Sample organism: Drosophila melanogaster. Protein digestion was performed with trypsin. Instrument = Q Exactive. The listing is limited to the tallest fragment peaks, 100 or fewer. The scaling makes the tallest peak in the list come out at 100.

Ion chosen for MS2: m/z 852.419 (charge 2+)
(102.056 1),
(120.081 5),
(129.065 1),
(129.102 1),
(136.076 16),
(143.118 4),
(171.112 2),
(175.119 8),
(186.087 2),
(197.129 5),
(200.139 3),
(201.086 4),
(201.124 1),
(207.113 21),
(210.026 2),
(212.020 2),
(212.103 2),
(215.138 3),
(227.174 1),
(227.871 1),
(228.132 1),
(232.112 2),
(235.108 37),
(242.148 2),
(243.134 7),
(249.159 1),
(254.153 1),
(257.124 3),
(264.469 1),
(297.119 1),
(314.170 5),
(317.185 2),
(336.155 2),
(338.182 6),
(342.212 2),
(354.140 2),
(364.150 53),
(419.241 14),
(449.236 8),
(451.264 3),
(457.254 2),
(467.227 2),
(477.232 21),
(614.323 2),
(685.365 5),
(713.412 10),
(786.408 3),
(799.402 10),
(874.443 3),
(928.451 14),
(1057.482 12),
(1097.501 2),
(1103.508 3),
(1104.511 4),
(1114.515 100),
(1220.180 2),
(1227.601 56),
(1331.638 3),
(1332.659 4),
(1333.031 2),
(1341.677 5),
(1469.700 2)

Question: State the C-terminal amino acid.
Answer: R, that is, arginine.

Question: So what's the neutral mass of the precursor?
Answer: (m/z − 1.00728) × 2 = 1702.823 Da.

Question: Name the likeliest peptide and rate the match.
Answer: YAEIIGEENAYLYR, probability 99%

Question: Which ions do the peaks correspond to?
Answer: y1 = 175.12, y2 = 338.18, y3 = 451.26, y4 = 614.32, y5 = 685.37, y6 = 799.40, y7 = 928.45, y8 = 1057.48, y9 = 1114.52, y10 = 1227.60, b2 = 235.11, b3 = 364.15, b4 = 477.23, y9-NH3 = 1097.50, a2 = 207.11, a3 = 336.16, a4 = 449.24, int(IG-CO) = 143.12, int(IG) = 171.11, int(NA) = 186.09, int(AE) = 201.09, int(EI-CO) = 215.14, int(II) = 227.17, int(EI) = 243.13, int(AEI) = 314.17, imm. E = 102.06, imm. Y = 136.08

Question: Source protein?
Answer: Phosphate carrier protein, mitochondrial (Mpcp2, Q9XZE4), residues 145 to 158.

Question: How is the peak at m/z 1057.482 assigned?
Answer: mz=1057.482; ion=y8; description=the last 8 residues (EENAYLYR), charge 1+